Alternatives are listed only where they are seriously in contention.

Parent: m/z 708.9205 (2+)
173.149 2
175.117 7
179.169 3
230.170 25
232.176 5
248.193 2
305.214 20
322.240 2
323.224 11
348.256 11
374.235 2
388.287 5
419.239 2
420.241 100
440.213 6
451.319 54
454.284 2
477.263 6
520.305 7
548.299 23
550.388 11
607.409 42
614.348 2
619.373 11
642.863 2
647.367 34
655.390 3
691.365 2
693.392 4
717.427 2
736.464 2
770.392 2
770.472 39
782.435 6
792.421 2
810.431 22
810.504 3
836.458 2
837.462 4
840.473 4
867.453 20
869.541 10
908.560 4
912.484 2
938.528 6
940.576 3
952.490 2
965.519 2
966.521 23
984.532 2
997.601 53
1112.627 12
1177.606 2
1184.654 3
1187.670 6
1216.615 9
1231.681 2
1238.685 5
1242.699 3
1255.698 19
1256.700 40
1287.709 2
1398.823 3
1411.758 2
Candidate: [TMTpro]-N[Deamidated]GAVYGVK[TMTpro]
P(correct): 99%
Share of listed intensity explained: 67%; Bond coverage: 7 of 7; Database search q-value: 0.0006; Protein's organism: Mus musculus; Residues the ladder does not order: none
Peak annotations: 451.319 is y1 | 550.388 is y2 | 607.409 is y3 | 770.472 is y4 | 869.541 is y5 | 940.576 is y6 | 997.601 is y7 | 420.241 is b1 | 477.263 is b2 | 548.299 is b3 | 647.367 is b4 | 810.431 is b5 | 867.453 is b6 | 966.521 is b7 | 792.421 is b5-H2O | 520.305 is a3 | 619.373 is a4 | 782.435 is a5 | 938.528 is a7 | 305.214 is tag ion

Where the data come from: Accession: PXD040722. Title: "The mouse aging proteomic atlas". The sample material stems from Mus musculus. Sample details: strain: C57BL/6J; genotype: wild type; mixed in run: ages 6, 15, 24 and 30 months. The sample was digested using trypsin. Spectra were acquired on Orbitrap Fusion Lumos.